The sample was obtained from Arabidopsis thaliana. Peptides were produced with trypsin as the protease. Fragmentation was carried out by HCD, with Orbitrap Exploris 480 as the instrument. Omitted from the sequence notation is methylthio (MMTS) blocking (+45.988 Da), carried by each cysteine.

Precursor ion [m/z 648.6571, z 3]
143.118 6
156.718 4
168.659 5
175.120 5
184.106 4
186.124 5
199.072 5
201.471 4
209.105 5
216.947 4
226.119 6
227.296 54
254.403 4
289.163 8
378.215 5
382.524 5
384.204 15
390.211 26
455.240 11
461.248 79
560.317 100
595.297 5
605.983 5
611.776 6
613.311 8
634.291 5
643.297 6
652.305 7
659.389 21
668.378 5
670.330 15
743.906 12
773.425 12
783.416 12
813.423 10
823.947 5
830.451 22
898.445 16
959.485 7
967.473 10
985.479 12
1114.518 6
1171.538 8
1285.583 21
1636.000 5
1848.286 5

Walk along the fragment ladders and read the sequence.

With m/z 648.6571 and charge 3+, the precursor has a neutral mass of 1942.949 Da.

Reading the y ions from the C-terminus, with water plus a proton (19.018) as the start:
y1 175.120: +156.102 = R
y? 289.163: +114.043 = perhaps N, or G + G
y? 390.211: +101.048 = T
y? 461.248: +71.037 = A
y? 560.317: +99.069 = V
y? 659.389: +99.072 = V
y? 773.425: +114.036 = N
y? 830.451: +57.026 = G
y? 959.485: +129.034 = E
Delta (MH+ - last y): 984.47 = a gap that this step does not resolve

b ions in order from the N-terminus, measured from a proton (1.007):
b? 384.204: +383.197 = a gap that this step does not resolve
b? 455.240: +71.036 = A
b? 613.311: +158.071 = a gap (could be A + S, or G + T, in either order)
b? 670.330: +57.019 = G
b? 783.416: +113.086 = L/I
b? 898.445: +115.029 = D
b? 985.479: +87.034 = S
b? 1114.518: +129.039 = E
b? 1171.538: +57.020 = G
b? 1285.583: +114.045 = N

Partial sequence: (383.197 Da)A(158.071 Da)GLDSEGNVVAT(114.043 Da)R. Leu and Ile weigh the same, so both are written L.

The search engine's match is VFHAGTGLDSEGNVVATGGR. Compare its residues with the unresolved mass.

383.197 = VFH (calculated 383.196)
158.071 = GT (calculated 158.069)
114.043 = GG (calculated 114.043)
The whole peptide comes to 1942.950 Da, against 1942.949 measured.

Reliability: secure, 99%
Assigned peaks:
y1 175.12
internal HA 209.11
y3 289.16
y8-H2O(2+) 378.22
b3 384.20
y4 390.21
b4 455.24
y5 461.25
y6 560.32
b6-H2O 595.30
b6 613.31
b13-H2O(2+) 634.29
b13(2+) 643.30
y7 659.39
b7 670.33
y8 773.43
b8 783.42
y9-NH3 813.42
y9 830.45
b9 898.45
y10 959.49
b10-H2O 967.47
b10 985.48
b11 1114.52
b12 1171.54
b13 1285.58